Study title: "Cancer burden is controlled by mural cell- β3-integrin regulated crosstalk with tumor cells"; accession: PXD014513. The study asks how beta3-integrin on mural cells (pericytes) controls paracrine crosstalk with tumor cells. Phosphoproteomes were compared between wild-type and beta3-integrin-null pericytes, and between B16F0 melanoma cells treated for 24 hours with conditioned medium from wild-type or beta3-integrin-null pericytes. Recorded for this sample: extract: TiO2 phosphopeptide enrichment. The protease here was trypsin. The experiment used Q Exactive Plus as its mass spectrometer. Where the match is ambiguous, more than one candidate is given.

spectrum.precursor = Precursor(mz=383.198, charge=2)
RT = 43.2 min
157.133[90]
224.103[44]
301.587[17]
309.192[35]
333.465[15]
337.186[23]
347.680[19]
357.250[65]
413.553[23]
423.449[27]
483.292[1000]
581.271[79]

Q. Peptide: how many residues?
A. 7 amino acid residues.

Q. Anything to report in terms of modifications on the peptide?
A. Yes. Mods: phosphorylation on S4.

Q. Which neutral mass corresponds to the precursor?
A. 764.381 Da, the result of (m/z minus 1.00728) times 2.

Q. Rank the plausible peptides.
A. {"ALGS[+79.9663]PLK": 0.95}

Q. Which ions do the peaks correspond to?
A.
  483.292 y5-H3PO4
  157.133 a2
  581.271 y5
  357.250 y3
  347.680 y6²⁺

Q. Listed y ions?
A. y3, y5 and y6.

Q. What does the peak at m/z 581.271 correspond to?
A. m/z 581.271 is identified as y5, representing the last 5 residues (GSPLK), charge 1+.

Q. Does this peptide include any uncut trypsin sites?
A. None present.